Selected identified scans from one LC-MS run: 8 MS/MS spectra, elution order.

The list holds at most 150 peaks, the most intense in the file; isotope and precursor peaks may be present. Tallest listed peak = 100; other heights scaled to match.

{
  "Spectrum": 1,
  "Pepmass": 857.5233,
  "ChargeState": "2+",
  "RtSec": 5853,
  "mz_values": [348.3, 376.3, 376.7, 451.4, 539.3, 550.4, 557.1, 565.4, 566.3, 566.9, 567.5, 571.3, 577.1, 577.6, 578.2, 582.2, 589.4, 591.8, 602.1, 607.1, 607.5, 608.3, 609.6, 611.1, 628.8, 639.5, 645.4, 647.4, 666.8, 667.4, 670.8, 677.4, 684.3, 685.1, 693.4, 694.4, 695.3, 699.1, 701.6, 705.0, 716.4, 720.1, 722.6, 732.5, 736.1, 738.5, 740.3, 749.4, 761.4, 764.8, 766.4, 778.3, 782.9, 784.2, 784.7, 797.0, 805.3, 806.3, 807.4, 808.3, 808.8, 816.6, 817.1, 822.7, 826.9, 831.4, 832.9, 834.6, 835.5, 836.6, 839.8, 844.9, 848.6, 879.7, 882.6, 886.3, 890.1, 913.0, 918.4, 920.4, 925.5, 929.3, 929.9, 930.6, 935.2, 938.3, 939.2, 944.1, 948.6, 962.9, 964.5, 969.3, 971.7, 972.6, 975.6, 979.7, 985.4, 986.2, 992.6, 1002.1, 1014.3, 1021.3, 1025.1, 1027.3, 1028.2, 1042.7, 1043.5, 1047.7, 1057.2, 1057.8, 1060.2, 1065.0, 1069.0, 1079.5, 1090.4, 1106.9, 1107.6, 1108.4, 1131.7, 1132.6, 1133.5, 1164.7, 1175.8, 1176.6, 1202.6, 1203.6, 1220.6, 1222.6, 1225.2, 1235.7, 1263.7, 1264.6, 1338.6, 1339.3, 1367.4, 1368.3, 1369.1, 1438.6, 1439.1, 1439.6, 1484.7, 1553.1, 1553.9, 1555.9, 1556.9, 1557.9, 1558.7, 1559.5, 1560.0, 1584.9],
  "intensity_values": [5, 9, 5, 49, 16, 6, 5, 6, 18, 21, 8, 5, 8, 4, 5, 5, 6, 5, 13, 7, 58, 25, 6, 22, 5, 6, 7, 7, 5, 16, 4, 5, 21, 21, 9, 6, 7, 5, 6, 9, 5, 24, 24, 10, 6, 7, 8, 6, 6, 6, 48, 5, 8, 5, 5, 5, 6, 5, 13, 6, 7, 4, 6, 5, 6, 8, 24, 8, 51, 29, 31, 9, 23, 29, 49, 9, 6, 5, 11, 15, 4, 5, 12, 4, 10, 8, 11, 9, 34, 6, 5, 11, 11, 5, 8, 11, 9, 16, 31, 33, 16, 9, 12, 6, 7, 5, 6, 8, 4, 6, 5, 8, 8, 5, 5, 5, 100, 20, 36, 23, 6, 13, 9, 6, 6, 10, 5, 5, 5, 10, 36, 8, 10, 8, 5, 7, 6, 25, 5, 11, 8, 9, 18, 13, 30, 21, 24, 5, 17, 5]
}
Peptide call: [+304.2071]-AYQVILDGVK[+304.2071]
Reliability: 0.99
Organism: Mus musculus
Identified fragments:
b1+ 376.3
y1+ 451.4
b2+ 539.3
y2+ 550.4
y3-H2O+ 589.4
y3+ 607.5
b3+ 667.4
b4-NH3+ 749.4
b4+ 766.4
y5+ 835.5
y5+ isotope 836.6
prec-H2O++ 848.6
y6+ 948.6
b6-NH3+ 975.6
b6+ 992.6
y7+ 1047.7
b7+ 1107.6
b7+ isotope 1108.4
b8+ 1164.7
y8+ 1175.8
a9+ 1235.7
b9+ 1263.7
b9+ isotope 1264.6
y9+ 1338.6

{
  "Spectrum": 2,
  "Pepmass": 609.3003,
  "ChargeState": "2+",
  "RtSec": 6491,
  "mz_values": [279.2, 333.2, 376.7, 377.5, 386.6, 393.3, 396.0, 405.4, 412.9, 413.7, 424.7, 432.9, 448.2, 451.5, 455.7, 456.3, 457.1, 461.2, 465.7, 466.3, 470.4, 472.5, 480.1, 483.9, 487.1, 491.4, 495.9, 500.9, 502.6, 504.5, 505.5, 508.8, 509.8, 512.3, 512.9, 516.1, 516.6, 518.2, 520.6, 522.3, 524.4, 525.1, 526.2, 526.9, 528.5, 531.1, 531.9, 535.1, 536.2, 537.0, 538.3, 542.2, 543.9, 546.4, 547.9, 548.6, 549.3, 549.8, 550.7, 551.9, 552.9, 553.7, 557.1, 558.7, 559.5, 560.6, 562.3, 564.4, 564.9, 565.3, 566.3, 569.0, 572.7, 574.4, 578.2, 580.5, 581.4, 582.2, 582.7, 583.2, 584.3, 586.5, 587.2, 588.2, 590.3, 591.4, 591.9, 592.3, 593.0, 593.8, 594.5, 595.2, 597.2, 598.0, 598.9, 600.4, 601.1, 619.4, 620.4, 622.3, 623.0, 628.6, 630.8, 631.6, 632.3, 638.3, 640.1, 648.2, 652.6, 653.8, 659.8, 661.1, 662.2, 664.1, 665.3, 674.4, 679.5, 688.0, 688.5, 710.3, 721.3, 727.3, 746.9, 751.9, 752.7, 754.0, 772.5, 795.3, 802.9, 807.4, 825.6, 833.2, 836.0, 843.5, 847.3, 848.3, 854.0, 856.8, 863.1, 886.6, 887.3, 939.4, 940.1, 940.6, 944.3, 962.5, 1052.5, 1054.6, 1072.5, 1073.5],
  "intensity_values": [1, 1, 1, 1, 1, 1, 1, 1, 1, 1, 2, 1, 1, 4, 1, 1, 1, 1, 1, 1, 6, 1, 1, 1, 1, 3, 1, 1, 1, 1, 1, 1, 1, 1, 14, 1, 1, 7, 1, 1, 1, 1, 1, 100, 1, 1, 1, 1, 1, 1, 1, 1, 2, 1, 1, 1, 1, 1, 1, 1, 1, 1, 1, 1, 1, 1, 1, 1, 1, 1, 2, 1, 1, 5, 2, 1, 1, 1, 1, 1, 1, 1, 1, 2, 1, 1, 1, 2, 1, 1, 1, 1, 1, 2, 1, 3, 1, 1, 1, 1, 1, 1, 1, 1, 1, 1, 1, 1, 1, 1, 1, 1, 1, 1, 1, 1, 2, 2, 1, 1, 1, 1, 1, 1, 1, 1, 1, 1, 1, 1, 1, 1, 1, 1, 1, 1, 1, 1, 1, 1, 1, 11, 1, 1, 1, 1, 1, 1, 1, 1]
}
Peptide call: [+304.2071]-WSSC[+57.0215]NIF
Reliability: 0.90
Identified fragments:
b1+ 491.4
prec-H2O++ 600.4
b5+ 939.4

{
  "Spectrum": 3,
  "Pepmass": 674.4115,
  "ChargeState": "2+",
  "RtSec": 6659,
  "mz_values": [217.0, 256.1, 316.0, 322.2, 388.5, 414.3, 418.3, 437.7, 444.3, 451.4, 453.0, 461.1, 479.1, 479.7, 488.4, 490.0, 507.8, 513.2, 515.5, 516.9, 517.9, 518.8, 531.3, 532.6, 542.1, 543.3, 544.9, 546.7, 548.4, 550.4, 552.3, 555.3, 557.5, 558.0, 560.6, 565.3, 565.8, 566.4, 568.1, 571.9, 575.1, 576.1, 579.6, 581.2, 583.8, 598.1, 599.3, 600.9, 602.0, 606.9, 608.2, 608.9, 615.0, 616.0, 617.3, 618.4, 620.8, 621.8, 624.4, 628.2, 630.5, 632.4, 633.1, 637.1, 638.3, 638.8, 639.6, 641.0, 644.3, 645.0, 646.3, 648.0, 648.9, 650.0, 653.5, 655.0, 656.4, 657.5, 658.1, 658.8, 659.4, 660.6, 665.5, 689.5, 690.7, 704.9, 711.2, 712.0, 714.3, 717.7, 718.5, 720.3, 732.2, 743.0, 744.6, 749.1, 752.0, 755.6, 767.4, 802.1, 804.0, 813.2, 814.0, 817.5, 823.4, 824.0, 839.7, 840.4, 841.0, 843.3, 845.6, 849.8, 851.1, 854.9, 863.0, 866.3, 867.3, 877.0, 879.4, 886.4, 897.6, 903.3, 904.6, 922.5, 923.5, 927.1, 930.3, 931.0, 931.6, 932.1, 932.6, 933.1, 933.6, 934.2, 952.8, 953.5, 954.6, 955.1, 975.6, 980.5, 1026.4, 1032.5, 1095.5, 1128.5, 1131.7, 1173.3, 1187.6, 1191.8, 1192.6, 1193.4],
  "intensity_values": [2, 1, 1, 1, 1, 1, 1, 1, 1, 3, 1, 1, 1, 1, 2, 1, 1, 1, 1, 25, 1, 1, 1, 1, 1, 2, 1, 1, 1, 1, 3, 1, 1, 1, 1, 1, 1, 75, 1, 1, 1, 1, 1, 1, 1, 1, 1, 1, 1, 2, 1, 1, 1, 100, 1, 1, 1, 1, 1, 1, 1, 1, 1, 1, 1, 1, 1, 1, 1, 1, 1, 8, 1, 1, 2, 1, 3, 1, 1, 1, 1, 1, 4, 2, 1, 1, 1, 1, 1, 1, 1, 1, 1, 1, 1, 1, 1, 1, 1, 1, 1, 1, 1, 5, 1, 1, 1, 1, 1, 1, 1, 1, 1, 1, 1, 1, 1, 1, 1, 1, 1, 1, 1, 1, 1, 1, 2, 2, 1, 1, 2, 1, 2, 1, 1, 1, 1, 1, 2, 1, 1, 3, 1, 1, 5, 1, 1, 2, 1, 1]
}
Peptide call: [+304.2071]-ISALQSAGVVV
Reliability: 0.90
Organism: Mus musculus
Identified fragments:
b8++ 516.9
prec-H2O++ 665.5
b4+ 689.5
b4+ isotope 690.7
b5+ 817.5
b7+ 975.6
b8+ 1032.5
b9+ 1131.7

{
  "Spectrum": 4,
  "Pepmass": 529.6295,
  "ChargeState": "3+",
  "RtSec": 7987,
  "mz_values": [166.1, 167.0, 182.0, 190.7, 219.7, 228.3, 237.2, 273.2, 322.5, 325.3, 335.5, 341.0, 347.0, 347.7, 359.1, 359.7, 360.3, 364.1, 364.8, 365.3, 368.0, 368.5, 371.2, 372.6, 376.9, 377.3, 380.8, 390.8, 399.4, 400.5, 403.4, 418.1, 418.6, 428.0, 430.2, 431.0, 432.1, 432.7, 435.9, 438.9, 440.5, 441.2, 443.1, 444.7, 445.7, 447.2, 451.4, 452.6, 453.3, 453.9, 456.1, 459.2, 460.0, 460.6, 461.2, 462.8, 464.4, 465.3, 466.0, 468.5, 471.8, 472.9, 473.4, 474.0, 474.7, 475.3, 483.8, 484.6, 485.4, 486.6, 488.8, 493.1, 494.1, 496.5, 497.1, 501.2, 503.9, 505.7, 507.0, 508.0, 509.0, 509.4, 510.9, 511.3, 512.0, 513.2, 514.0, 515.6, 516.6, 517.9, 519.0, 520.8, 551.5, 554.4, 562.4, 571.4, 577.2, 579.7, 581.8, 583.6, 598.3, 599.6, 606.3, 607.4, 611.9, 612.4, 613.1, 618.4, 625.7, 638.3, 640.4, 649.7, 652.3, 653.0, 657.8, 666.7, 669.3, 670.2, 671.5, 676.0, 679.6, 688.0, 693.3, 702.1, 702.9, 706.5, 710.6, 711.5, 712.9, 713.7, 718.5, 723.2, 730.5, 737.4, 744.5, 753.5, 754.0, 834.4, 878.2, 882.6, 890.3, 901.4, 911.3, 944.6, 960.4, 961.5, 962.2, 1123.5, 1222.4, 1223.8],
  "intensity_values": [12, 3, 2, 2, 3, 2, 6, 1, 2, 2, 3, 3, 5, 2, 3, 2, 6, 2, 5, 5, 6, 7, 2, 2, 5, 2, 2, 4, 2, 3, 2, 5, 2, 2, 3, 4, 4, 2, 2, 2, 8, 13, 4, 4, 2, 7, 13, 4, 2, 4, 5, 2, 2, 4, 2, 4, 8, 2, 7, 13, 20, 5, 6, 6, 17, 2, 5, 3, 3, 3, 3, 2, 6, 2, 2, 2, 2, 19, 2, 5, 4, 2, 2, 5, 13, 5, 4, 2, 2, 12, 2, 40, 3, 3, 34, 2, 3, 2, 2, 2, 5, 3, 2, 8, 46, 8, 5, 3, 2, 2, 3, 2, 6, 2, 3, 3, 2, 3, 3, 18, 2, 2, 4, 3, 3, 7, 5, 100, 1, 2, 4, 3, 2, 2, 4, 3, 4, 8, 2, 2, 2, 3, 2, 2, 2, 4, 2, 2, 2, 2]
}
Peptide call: [+304.2071]-VFTTQELVQAF
Reliability: 0.90
Organism: Mus musculus
Identified fragments:
y1+ 166.1
y2+ 237.2
y3+ 365.3
b5++ 441.2
b6++ 505.7
b2+ 551.5
b7++ 562.4
b8++ 611.9
b3+ 652.3
b9++ 676.0
y6+ 706.5
b10++ 711.5
b4+ 753.5
y7+ 834.4

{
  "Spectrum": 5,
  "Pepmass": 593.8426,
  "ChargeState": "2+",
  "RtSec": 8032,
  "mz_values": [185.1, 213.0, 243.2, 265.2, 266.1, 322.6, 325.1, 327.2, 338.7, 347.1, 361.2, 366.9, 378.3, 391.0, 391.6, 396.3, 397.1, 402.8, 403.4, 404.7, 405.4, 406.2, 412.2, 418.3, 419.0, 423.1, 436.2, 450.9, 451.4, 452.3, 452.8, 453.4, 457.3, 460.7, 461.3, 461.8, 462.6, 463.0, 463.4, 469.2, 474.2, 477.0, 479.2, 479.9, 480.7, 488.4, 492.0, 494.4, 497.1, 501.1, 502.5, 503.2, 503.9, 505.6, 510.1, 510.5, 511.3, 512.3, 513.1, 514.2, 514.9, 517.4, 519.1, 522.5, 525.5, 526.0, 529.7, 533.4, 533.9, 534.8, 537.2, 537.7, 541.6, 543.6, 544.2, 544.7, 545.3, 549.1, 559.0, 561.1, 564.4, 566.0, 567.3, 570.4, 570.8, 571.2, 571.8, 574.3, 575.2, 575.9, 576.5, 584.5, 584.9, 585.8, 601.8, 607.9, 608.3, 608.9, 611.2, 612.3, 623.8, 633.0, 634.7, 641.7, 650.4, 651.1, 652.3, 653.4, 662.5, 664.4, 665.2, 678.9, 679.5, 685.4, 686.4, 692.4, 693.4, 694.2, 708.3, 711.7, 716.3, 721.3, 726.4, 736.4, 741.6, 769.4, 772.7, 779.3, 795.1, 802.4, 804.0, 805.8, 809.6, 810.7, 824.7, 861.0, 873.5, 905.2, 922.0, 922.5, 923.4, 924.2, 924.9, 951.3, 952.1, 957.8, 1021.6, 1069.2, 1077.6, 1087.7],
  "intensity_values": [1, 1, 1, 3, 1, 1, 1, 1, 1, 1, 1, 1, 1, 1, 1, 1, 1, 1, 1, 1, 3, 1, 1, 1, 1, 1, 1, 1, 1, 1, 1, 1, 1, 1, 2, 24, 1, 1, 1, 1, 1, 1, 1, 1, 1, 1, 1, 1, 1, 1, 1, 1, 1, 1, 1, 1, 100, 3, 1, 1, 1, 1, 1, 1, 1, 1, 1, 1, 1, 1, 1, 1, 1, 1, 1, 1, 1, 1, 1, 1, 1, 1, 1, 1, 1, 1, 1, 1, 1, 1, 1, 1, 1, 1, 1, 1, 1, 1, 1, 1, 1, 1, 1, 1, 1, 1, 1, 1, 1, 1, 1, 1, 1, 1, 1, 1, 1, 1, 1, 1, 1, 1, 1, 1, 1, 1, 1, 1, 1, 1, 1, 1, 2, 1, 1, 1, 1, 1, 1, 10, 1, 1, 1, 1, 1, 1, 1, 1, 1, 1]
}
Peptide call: [+304.2071]-GVNSFLVF
Reliability: 0.90
Organism: Mus musculus
Identified fragments:
y2+ 265.2
b5++ 405.4
b6++ 461.8
b6+ 922.5
b6+ isotope 923.4

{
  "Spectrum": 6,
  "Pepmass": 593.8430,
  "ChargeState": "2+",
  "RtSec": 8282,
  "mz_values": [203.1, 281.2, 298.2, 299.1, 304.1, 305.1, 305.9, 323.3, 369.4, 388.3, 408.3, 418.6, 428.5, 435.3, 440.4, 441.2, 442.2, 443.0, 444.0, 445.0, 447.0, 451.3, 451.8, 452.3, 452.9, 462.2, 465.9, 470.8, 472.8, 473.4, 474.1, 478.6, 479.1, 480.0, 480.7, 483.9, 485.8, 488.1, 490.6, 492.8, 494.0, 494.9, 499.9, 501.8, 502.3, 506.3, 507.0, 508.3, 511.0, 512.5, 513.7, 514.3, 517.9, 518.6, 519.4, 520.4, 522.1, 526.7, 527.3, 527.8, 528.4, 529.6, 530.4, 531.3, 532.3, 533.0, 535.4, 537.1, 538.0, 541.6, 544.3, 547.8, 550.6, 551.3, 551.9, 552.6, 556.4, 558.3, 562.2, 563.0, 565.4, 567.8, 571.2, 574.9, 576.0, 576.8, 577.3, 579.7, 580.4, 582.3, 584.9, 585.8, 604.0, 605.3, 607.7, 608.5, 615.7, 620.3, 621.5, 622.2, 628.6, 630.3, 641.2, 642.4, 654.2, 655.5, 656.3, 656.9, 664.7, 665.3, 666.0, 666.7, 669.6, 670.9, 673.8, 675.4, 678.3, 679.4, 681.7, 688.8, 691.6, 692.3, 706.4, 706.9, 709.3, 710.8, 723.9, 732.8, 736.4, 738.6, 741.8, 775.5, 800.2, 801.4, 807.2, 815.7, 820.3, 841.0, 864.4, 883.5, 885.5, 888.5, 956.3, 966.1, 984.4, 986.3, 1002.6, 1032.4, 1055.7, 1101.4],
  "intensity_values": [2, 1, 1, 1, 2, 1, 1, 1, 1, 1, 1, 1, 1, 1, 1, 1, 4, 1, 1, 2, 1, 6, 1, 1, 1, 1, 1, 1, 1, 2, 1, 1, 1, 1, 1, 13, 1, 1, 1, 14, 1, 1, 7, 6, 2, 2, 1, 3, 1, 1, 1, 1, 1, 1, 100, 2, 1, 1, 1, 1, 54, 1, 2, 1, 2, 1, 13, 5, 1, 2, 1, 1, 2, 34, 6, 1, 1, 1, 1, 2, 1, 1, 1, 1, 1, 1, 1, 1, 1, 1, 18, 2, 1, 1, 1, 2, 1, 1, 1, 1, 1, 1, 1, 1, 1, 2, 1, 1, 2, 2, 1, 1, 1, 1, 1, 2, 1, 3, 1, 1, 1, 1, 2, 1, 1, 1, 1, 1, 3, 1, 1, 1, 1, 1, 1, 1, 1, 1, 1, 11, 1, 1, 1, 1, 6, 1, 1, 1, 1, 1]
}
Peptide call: [+304.2071]-NIFGFTAL
Reliability: 0.90
Organism: Mus musculus
Identified fragments:
y2+ 203.1
y3+ 304.1
y4+ 451.3
y5+ 508.3
prec-H2O++ 584.9
b3+ 679.4
b4+ 736.4
b5+ 883.5
b6+ 984.4

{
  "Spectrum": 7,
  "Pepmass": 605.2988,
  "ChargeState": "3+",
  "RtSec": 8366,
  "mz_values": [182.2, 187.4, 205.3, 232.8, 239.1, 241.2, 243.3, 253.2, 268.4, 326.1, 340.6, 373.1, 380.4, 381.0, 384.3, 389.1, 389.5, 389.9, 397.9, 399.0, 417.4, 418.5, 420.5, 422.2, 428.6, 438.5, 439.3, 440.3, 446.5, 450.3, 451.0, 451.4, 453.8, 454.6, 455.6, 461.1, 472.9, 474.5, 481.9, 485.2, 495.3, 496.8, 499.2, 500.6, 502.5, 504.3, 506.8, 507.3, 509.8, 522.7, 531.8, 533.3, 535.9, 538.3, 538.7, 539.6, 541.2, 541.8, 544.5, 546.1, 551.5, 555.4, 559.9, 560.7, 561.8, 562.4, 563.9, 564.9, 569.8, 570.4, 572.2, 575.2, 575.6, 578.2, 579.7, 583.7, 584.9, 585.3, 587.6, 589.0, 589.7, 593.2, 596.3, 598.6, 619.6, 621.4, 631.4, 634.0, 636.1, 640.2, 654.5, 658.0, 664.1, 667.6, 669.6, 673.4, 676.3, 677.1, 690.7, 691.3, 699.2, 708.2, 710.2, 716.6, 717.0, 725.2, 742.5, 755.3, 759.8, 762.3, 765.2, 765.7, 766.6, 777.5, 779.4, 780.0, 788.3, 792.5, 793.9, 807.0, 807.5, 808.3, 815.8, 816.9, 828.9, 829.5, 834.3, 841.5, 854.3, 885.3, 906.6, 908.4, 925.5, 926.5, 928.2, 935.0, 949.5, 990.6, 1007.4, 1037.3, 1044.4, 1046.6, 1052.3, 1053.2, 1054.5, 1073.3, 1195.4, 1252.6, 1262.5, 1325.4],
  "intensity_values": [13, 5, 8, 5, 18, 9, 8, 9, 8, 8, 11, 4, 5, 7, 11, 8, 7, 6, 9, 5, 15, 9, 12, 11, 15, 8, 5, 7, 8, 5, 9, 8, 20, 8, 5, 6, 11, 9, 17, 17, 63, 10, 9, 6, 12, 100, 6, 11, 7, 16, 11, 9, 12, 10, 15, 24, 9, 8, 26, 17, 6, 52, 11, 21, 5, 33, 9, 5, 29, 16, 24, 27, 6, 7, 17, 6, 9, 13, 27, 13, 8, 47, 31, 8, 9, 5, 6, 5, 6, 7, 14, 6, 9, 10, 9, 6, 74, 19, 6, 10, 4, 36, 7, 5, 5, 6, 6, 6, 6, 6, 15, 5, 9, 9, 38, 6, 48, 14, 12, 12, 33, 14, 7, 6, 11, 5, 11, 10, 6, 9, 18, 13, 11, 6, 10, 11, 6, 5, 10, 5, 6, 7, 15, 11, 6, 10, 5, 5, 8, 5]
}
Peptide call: [+304.2071]-VFIIETMGGYC[+57.0215]GY
Reliability: 0.90
Identified fragments:
y1+ 182.2
y2+ 239.1
b6-H2O++ 495.3
b6++ 504.3
b2-H2O+ 533.3
b2+ 551.5
y4+ 562.4
b7++ 569.8
b8++ 598.6
y6+ 676.3
b10++ 708.2
b11-H2O++ 779.4
b11++ 788.3
y7+ 807.5
y7+ isotope 808.3
b5+ 906.6
y8+ 908.4

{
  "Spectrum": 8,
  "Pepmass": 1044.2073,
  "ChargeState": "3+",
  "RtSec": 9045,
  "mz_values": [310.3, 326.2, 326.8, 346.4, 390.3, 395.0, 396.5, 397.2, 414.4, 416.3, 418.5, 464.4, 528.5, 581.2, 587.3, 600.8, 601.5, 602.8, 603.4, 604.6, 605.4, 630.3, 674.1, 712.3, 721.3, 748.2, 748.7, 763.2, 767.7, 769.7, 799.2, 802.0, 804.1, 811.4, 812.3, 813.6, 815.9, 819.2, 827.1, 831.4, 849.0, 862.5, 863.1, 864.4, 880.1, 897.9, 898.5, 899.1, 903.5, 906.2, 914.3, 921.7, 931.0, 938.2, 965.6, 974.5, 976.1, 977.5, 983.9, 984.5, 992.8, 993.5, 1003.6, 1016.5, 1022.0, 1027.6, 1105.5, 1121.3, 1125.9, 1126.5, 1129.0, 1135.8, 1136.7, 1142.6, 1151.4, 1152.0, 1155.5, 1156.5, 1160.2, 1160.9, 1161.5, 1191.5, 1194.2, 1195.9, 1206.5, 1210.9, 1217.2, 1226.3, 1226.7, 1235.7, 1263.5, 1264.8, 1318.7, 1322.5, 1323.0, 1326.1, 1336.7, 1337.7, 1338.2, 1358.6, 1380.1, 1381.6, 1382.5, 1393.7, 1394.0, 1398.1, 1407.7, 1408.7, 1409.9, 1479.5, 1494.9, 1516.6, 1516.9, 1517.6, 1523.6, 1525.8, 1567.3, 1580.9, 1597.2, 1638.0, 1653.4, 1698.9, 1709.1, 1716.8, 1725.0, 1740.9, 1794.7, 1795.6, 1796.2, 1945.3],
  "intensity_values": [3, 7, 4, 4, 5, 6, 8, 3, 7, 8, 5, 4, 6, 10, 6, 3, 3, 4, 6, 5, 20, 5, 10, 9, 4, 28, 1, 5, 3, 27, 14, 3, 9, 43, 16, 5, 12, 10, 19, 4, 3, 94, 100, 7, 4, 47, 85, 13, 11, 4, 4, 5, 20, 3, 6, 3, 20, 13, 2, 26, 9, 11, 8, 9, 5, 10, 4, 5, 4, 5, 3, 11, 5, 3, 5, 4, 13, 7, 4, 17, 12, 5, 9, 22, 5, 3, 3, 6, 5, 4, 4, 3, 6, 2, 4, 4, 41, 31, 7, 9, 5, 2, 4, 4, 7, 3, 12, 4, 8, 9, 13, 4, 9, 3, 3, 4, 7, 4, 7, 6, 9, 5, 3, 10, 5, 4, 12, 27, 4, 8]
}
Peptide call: [+304.2071]-LSVPTYGLQC[+57.0215]TQAAPLDSIPNLAAYY
Reliability: 0.90
Organism: Mus musculus
Identified fragments:
a1+ 390.3
y3+ 416.3
y7+ 811.4
y7+ isotope 812.3
b12++ 827.1
b13++ 862.5
b14++ 897.9
b6+ 965.6
y9-H2O+ 993.5
y10+ 1126.5
b8+ 1135.8
b8+ isotope 1136.7
b19++ 1160.9
y12-H2O+ 1318.7
y12+ 1336.7
y12+ isotope 1337.7
b23++ 1358.6
y13+ 1407.7
y13+ isotope 1408.7
b14+ 1794.7

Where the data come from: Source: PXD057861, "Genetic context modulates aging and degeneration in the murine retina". The sample was prepared from Mus musculus. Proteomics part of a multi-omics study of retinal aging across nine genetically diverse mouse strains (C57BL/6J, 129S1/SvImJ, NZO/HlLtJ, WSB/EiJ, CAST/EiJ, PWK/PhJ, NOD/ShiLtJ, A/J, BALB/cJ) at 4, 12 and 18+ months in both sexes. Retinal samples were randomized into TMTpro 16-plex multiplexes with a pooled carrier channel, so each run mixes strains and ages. Experimental condition: material: retina; mixed conditions: nine mouse strains at 4, 12 and 18 months, both sexes, plus pooled carrier channel. Enzyme: trypsin. The peptide ions were fragmented by CID; the mass spectrometer was Orbitrap Eclipse. Low-resolution MS/MS; allow 0.5 m/z on fragment masses.